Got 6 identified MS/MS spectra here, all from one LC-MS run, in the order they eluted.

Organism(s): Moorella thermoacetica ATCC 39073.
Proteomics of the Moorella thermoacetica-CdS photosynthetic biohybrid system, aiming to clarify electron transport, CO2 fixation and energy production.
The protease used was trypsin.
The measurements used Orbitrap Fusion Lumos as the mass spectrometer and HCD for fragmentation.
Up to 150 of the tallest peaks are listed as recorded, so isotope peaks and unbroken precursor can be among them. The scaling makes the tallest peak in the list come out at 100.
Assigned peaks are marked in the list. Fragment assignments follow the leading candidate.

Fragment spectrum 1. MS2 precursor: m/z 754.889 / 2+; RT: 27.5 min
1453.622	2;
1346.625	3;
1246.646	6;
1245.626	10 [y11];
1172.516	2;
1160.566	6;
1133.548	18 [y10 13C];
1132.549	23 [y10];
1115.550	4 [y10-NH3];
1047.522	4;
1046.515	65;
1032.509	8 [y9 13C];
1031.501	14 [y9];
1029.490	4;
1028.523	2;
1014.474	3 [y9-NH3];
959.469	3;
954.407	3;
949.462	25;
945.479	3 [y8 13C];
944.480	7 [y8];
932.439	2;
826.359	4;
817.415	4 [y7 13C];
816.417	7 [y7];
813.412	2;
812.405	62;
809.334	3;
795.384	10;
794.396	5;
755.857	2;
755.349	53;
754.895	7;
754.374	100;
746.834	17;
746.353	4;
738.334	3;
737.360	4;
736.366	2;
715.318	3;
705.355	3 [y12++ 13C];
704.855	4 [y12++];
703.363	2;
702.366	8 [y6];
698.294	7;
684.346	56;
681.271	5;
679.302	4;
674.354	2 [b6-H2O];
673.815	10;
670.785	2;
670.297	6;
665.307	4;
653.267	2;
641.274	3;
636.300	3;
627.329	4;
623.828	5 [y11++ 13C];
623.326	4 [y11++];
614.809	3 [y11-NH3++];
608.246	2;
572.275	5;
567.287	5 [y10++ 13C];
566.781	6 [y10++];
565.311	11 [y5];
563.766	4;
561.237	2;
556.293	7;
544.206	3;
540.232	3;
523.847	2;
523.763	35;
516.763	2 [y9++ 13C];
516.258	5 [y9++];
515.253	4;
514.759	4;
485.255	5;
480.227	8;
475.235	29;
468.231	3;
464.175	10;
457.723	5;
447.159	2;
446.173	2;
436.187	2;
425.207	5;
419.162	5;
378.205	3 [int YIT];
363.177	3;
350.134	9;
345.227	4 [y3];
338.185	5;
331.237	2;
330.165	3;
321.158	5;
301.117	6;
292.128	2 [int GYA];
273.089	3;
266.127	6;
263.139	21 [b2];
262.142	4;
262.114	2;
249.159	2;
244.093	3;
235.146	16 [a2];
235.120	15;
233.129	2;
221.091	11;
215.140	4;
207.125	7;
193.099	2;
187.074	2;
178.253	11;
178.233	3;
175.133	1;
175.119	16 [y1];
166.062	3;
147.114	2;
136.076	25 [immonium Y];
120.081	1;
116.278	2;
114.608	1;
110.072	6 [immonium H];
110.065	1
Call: VYITSQNHGYAVR isolated at M+1
Reliability: confident, 99%
Next best: none in contention

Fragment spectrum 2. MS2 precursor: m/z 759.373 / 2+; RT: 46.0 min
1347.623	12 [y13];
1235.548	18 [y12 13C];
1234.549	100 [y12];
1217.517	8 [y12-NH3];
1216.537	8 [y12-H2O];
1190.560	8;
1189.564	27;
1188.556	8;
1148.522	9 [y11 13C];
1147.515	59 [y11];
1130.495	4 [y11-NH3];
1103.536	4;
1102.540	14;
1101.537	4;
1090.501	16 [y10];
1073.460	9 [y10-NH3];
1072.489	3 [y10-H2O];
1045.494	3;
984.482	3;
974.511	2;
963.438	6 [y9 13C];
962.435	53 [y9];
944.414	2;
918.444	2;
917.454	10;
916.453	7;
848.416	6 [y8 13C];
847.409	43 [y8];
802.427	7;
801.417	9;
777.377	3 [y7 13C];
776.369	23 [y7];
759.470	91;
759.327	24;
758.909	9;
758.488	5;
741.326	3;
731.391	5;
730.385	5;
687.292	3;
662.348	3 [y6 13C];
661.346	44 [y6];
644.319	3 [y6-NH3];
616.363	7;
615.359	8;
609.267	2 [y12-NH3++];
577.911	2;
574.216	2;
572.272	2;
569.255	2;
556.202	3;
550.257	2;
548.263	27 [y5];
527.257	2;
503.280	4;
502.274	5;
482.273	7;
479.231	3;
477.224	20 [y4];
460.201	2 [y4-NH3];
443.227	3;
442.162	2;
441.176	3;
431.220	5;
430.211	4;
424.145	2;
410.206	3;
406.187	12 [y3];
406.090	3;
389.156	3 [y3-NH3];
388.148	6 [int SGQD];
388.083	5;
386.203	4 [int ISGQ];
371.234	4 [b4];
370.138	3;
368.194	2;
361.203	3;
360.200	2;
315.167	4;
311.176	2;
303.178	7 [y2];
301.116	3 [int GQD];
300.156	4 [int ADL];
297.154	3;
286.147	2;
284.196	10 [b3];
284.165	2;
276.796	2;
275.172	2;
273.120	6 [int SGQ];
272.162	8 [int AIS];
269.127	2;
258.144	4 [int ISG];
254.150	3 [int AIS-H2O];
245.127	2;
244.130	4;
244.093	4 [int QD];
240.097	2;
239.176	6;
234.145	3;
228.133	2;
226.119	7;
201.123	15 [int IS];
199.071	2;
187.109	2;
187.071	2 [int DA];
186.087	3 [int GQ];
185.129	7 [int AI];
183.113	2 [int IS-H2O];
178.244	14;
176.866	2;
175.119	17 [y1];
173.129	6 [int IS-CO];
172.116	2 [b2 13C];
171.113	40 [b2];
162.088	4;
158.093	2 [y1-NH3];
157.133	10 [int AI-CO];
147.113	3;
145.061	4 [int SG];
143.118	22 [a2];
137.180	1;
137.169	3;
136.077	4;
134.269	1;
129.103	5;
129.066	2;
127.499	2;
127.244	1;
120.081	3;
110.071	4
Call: VAISGQDADLAACQR
Reliability: confident, 99%
Next best: none in contention

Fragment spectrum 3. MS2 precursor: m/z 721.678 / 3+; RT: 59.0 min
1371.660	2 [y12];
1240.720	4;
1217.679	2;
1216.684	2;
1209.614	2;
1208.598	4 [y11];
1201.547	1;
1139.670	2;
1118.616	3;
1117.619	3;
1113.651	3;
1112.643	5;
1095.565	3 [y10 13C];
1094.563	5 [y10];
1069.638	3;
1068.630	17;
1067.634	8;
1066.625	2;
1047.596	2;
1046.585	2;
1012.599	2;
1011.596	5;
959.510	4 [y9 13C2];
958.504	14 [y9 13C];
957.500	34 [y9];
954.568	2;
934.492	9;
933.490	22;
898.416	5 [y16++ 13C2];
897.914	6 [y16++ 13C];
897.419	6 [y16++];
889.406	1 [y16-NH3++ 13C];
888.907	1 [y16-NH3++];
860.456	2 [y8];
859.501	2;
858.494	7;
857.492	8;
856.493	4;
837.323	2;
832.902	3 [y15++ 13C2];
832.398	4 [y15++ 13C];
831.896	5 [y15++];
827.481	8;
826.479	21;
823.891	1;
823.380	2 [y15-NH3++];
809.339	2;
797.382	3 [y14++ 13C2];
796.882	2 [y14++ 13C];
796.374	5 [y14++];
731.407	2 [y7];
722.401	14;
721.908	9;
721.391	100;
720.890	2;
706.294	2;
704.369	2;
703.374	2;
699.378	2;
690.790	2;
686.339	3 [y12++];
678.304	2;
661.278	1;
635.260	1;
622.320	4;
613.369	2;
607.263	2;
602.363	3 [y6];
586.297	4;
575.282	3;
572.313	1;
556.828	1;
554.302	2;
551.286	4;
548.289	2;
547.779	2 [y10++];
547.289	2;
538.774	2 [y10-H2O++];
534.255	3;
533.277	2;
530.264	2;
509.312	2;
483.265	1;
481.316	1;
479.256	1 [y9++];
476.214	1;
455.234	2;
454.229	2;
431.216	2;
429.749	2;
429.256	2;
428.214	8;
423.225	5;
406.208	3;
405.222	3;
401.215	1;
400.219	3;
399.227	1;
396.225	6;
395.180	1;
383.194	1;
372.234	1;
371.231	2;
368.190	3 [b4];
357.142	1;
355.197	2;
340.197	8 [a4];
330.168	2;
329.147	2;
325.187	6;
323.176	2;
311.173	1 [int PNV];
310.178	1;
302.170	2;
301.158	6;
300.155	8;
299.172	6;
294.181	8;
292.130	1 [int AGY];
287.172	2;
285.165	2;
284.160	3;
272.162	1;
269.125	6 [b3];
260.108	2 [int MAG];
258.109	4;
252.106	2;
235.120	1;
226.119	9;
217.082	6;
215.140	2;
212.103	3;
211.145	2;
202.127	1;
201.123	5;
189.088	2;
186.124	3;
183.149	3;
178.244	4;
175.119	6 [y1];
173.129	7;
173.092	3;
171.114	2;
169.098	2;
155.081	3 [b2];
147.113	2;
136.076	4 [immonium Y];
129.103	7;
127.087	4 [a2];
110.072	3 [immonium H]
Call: GPNVMAGYYNHPEETAAALR isolated at M+2
Reliability: confident, 99%
Next best: none in contention

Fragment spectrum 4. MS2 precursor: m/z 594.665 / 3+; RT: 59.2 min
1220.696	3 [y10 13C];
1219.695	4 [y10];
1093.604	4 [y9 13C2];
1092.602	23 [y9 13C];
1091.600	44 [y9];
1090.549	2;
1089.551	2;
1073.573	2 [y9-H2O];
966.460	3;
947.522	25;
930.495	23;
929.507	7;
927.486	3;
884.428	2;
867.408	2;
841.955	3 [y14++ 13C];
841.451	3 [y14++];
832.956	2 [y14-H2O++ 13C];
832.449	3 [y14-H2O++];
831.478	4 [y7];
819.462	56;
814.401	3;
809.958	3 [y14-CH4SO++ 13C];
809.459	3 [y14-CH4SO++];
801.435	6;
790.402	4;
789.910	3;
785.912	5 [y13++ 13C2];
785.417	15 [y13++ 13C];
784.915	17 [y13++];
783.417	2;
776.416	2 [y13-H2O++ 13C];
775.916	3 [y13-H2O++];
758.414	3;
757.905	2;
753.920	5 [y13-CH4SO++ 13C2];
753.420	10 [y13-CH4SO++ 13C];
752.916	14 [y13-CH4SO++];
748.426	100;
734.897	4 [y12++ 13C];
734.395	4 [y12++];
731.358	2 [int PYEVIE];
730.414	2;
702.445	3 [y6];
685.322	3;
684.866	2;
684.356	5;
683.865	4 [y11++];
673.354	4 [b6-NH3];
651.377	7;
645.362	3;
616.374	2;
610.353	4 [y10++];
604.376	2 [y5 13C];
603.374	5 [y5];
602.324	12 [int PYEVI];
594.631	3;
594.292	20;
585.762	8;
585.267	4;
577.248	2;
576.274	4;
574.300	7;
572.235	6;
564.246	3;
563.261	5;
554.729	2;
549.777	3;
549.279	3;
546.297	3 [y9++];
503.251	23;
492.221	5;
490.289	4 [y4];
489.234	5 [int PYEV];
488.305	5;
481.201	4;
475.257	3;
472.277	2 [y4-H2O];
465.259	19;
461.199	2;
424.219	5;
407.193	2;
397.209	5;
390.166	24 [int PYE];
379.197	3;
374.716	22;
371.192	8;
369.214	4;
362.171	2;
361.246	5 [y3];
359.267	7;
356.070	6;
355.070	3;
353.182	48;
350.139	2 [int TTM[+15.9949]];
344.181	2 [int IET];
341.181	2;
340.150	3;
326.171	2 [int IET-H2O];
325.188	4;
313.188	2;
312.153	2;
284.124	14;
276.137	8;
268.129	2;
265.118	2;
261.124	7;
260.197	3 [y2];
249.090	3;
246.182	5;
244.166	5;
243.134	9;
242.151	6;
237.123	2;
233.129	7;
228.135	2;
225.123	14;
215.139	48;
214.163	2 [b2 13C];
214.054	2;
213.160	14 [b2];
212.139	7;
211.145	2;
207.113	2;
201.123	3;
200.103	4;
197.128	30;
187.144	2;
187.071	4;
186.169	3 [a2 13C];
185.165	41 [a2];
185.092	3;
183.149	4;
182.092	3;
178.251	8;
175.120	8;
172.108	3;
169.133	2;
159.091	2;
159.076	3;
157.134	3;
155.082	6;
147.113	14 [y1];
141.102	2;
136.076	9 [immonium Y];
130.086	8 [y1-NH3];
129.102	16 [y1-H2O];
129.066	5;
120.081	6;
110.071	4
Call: VLTTM[+15.9949]KPYEVIETIK isolated at M+1
Reliability: confident, 99%
Next best: none in contention

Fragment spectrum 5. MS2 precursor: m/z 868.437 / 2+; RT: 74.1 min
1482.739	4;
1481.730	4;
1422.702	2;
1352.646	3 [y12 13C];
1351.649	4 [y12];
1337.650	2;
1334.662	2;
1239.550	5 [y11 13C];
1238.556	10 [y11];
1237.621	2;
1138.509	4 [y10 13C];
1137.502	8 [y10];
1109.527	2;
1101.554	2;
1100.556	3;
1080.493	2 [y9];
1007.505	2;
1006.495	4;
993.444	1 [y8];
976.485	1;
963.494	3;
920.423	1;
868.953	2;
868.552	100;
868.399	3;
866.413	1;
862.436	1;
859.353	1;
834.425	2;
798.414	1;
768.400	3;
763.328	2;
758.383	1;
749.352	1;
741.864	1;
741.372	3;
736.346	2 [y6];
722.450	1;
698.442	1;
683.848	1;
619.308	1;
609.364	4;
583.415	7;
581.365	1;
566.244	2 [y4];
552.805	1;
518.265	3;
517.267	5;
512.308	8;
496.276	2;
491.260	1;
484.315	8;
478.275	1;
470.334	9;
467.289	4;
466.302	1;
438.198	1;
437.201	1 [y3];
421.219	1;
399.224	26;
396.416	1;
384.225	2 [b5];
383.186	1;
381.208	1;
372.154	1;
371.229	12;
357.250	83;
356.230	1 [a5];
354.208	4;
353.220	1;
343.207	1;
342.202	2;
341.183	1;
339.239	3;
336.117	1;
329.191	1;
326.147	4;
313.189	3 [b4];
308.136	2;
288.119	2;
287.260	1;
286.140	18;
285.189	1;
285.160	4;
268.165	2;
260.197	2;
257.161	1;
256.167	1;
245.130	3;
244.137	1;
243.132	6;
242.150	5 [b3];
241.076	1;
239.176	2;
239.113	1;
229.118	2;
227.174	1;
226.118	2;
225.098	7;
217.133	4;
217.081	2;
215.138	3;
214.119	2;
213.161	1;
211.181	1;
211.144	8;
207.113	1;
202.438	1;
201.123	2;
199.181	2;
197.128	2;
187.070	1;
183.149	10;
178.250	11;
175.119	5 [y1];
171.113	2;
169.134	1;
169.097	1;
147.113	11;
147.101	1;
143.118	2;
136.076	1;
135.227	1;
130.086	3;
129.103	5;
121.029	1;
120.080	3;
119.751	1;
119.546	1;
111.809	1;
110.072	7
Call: AAVAALTGSQEAVEMMR isolated at M+1
Reliability: probable, 90%
Next best: none in contention

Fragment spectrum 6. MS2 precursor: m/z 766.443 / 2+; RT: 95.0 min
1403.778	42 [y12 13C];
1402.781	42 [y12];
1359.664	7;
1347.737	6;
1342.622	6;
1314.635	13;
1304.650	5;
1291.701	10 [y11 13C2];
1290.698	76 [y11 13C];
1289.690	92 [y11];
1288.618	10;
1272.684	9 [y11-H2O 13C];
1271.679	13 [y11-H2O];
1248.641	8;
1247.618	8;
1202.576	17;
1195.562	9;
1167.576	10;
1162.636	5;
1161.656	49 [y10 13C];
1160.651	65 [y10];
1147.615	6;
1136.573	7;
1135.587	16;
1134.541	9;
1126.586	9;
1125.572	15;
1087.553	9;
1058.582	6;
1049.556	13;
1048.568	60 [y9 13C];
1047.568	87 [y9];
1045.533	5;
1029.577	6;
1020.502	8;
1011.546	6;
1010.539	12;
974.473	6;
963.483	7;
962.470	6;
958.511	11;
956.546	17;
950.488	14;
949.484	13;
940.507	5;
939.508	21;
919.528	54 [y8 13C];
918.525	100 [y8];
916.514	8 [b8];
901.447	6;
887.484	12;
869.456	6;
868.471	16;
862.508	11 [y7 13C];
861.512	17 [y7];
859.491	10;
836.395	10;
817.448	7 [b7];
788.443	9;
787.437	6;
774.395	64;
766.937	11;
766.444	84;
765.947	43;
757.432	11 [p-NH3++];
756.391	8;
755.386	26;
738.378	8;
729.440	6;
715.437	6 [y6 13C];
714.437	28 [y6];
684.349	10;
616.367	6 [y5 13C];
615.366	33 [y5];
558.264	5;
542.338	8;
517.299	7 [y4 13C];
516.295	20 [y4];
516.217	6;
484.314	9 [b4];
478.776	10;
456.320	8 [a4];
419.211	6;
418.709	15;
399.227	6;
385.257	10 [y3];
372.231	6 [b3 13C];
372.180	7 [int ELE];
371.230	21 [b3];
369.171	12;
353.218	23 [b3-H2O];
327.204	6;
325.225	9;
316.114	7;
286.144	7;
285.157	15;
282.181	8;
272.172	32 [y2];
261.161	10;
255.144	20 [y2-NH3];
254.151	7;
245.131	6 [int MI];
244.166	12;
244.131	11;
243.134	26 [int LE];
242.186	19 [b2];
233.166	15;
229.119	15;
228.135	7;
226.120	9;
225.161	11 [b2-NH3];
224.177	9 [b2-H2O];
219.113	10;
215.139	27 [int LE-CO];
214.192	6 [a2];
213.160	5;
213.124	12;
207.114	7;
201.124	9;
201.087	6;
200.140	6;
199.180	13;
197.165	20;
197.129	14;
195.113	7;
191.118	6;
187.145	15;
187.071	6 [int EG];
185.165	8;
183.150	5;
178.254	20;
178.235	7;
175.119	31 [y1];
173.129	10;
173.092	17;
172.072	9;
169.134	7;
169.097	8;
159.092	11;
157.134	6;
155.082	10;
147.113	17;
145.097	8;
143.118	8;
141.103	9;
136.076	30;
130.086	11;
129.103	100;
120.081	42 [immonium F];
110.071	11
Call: KLELEGFVVMIPR isolated at M+1
Reliability: confident, 99%
Next best: none in contention